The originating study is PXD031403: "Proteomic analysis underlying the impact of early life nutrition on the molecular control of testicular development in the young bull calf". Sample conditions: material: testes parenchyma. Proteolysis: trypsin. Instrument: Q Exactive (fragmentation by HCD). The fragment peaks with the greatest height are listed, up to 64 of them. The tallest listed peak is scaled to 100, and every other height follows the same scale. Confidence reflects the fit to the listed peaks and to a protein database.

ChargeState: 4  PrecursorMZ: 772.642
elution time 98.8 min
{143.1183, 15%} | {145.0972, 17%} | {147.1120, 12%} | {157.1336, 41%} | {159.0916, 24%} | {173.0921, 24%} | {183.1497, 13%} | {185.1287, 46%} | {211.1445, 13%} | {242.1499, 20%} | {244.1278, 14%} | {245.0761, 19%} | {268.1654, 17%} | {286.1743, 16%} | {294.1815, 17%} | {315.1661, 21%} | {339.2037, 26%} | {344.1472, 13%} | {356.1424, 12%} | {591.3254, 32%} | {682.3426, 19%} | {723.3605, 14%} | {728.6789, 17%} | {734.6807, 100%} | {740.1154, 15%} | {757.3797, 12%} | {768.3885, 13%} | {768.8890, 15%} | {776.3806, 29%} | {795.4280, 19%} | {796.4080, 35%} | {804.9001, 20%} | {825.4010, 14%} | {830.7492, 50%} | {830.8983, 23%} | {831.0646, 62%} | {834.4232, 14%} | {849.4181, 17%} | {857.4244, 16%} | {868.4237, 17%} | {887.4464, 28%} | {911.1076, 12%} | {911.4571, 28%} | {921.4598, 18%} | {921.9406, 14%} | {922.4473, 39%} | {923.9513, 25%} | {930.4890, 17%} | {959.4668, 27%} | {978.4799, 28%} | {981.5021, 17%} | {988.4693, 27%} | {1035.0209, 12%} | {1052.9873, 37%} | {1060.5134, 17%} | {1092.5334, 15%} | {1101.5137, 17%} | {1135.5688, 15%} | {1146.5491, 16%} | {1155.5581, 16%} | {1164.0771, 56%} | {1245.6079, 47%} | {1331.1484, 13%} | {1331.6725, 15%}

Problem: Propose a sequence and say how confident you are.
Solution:
- IATAAGLYGSNLLEHTEIDHWLEFSATK, 99%

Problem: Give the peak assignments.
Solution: 1164.0771 (y20 2+), 830.7492 (y21 3+), 1245.6079 (y21 2+), 185.1287 (b2), 157.1336 (a2), 776.3806 (y20 3+), 978.4799 (y16 2+), 887.4464 (y23 3+), 339.2037 (b4-H2O), 173.0921 (AT internal), 159.0916 (immonium W), 315.1661 (SNL internal), 242.1499 (AGL internal), 682.3426 (y6), 795.4280 (y7), 868.4237 (y22 3+), 981.5021 (y8), 145.0972 (AT-CO internal), 268.1654 (b3-H2O), 857.4244 (y14 2+), 286.1743 (b3), 1155.5581 (y20-NH3 2+), 1135.5688 (y19 2+), 244.1278 (ATA internal), 921.9406 (y15 2+), 768.3885 (precursor-NH3 4+), 1035.0209 (y17 2+), 757.3797 (y19 3+), 147.1120 (y1), 911.1076 (y24 3+)